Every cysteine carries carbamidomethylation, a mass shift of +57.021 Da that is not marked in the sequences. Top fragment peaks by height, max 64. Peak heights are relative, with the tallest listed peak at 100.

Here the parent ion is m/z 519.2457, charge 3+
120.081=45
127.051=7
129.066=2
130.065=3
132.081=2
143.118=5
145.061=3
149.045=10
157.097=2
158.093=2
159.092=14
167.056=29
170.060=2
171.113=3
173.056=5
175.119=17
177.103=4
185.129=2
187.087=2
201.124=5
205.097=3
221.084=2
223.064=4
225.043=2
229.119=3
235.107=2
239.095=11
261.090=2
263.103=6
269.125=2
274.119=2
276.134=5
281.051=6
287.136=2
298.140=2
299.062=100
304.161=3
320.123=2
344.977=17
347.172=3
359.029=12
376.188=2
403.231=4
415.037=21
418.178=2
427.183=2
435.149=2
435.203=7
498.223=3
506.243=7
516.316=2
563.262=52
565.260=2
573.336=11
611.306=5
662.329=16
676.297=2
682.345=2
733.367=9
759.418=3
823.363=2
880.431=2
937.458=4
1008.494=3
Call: GDFDLAGFAVGAMER
Probability: 99%
Modified residues: none
Elemental formula: C68H102N18O22S
Error: +1.0 ppm
Explained intensity: 38%
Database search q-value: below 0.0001
Organism: Paracoccus denitrificans
Precursor neutral mass: 1554.715 Da
Ion assignments: 120.081 -> immonium F; 145.061 -> a2+; 158.093 -> y1-NH3+; 173.056 -> b2+; 175.119 -> y1+; 276.134 -> internal-AGF; 287.136 -> y2-NH3+; 304.161 -> y2+; 320.123 -> b3+; 347.172 -> internal-AGFA; 376.188 -> internal-FDL; 418.178 -> y3-NH3+; 435.149 -> b4+; 435.203 -> y3+; 506.243 -> y4+; 563.262 -> y5+; 662.329 -> y6+; 676.297 -> b7+; 733.367 -> y7+; 823.363 -> b8+; 880.431 -> y8+; 937.458 -> y9+; 1008.494 -> y10+
Apparently also in the isolation window: IPAEEALAWGLIDR/3 at m/z 518.62, with 403.231 -> y3+; 516.316 -> y4+; 573.336 -> y5+; 611.306 -> b6+; 759.418 -> y6+

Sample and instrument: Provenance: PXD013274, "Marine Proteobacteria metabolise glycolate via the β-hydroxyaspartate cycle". Derived from Paracoccus denitrificans PD1222. Conditions of this sample: strain: PD1222; material: cells; time: mid-exponential phase; extract: SDS lysate, tryptic peptides (SP3). Enzyme: trypsin. Run on Q Exactive.